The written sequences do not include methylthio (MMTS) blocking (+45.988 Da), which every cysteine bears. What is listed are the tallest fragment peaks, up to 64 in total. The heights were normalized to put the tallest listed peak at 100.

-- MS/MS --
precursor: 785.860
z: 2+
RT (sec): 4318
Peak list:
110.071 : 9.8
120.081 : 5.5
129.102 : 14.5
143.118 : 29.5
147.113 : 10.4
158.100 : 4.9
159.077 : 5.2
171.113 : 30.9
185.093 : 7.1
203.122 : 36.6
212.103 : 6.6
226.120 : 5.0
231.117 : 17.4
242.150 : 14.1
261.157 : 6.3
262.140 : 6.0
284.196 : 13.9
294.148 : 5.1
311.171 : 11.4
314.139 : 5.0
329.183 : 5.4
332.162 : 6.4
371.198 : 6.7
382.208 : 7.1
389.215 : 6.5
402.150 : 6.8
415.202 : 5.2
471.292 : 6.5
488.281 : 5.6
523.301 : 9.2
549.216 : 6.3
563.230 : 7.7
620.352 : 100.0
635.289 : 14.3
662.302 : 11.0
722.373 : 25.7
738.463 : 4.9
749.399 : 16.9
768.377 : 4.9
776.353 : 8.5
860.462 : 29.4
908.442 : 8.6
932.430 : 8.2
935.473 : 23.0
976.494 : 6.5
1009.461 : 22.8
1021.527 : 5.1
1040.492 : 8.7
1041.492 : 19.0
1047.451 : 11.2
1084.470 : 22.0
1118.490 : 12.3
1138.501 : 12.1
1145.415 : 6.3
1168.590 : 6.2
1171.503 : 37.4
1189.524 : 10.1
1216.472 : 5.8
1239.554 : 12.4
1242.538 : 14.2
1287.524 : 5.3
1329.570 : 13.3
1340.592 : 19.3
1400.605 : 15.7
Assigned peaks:
- 523.30: y5
- 620.35: y6
- 749.40: y7
- 935.47: y8
- 1084.47: y9
- 1171.50: y10
- 1242.54: y11
- 1329.57: y12
- 1400.61: y13
- 171.11: b2
- 242.15: b3
- 329.18: b4
- 311.17: b4-H2O
- 382.21: b5-H2O
- 143.12: a2
- 159.08: int AS
Candidate sequences:
1. AVASASCWEPPGPPR	0.99
Mods: only the fixed ones; Theoretical neutral mass: 1569.7068 Da; Source protein: Ethanolamine kinase 2 (Etnk2, D3ZRW8); Species: Rattus norvegicus; Observed mass: 1569.705 Da

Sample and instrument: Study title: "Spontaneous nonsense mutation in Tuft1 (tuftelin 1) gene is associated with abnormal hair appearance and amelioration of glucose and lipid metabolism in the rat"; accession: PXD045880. The sample derives from Rattus norvegicus. Experimental condition: strain: BXH6 recombinant inbred; material: liver; genotype: Tuft1 nonsense mutant. Cleavage enzyme: trypsin. Fragment spectra were generated by HCD and measured on Orbitrap Exploris 480.